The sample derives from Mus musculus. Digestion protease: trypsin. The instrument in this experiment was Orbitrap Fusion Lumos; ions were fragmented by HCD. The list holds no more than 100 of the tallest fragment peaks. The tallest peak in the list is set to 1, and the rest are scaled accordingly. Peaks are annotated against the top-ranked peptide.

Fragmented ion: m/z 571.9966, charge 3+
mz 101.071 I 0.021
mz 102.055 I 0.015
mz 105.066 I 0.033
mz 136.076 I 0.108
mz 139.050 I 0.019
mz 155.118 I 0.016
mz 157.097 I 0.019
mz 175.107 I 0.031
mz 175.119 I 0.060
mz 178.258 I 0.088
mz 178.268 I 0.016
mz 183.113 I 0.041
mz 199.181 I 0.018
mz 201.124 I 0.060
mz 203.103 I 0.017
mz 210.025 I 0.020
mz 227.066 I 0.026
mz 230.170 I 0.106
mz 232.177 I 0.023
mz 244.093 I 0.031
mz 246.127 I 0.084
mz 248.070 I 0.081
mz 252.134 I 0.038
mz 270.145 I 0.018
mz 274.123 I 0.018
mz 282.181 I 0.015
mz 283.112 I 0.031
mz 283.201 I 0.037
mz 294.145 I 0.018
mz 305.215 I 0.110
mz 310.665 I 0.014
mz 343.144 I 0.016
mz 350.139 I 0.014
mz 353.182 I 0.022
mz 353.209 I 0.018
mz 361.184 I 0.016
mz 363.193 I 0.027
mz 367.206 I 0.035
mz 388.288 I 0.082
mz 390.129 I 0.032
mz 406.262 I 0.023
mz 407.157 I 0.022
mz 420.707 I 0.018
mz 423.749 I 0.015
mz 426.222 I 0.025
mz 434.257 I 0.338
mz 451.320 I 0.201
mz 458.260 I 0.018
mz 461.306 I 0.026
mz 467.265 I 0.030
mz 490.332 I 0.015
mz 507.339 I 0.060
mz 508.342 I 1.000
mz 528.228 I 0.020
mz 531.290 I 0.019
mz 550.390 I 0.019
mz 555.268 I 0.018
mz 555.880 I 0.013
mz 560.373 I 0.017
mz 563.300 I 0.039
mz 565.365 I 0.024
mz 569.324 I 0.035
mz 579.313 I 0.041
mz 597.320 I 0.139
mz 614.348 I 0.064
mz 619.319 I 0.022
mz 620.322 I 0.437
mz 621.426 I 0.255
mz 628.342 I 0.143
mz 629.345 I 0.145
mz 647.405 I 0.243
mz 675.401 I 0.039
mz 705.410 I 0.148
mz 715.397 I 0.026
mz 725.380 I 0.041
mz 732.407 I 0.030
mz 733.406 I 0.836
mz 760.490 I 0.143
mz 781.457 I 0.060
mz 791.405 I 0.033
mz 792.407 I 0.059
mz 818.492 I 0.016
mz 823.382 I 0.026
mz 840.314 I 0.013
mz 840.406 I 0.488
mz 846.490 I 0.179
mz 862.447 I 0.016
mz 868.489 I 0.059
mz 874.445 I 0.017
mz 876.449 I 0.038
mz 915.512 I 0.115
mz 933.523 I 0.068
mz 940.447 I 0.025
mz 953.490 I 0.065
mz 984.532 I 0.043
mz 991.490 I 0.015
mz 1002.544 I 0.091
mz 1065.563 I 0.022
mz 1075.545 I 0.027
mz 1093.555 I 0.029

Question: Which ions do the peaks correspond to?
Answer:
mz,ion
102.055,Imm-E
183.113,internal LS-H2O
201.124,internal LS
246.127,internal C[Carbamidomethyl]I-CO
248.070,internal SC[Carbamidomethyl]
274.123,internal C[Carbamidomethyl]I
305.215,tag ion
406.262,a1
434.257,b1
451.320,y1
490.332,y2-H2O
508.342,y2
563.300,b2
620.322,b3
621.426,y3
705.410,a4
715.397,b4-H2O
733.406,b4
781.457,y4
818.492,a5
846.490,b5
868.489,y5
915.512,b6-H2O
933.523,b6
1065.563,a7
1075.545,b7-H2O
1093.555,b7

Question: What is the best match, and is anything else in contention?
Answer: [TMTpro]-EEGILSC[Carbamidomethyl]IGK[TMTpro]
How sure: near certain, 99%
Could also be: none

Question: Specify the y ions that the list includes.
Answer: y1, y2, y3, y4 and y5.

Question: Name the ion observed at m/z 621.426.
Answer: m/z 621.426 represents y3, namely the last 3 residues (IGK), charge 1+.

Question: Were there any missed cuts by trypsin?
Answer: No, none.